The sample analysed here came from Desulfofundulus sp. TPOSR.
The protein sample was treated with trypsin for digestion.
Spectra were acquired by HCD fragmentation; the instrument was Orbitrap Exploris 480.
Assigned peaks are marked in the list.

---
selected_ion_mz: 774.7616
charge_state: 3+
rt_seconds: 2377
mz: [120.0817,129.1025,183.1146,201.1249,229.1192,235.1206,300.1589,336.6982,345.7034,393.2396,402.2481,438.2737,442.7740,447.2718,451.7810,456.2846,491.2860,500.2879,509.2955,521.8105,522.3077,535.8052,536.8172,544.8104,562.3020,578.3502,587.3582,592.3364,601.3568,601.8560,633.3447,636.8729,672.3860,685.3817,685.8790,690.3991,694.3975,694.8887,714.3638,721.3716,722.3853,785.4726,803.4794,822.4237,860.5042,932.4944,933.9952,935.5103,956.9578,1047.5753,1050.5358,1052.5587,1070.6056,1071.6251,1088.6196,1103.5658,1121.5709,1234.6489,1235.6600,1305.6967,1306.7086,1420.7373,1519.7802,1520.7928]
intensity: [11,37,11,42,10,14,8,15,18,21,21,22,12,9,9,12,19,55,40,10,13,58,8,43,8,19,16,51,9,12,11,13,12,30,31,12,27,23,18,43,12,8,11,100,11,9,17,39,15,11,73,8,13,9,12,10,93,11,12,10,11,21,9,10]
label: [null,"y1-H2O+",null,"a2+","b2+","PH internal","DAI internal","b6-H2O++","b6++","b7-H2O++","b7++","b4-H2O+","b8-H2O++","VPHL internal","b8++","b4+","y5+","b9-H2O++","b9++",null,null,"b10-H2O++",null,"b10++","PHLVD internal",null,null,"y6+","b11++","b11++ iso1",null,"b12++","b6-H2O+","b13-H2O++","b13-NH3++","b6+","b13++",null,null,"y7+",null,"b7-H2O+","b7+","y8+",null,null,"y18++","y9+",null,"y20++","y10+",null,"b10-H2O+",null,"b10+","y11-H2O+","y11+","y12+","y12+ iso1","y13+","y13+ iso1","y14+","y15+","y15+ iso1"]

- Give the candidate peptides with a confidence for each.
  - EVKVPHLVDAIADLTETGSSLK (0.99)

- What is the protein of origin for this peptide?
  ATP phosphoribosyltransferase (hisG, A0A6N7ITV0, Desulfofundulus thermobenzoicus), residues 147 to 168.

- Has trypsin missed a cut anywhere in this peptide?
  It contains 1, located after K3.

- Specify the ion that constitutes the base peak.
  The peak at m/z 822.4237 is the ion y8+, which here means the last 8 residues (TETGSSLK), charge 1+.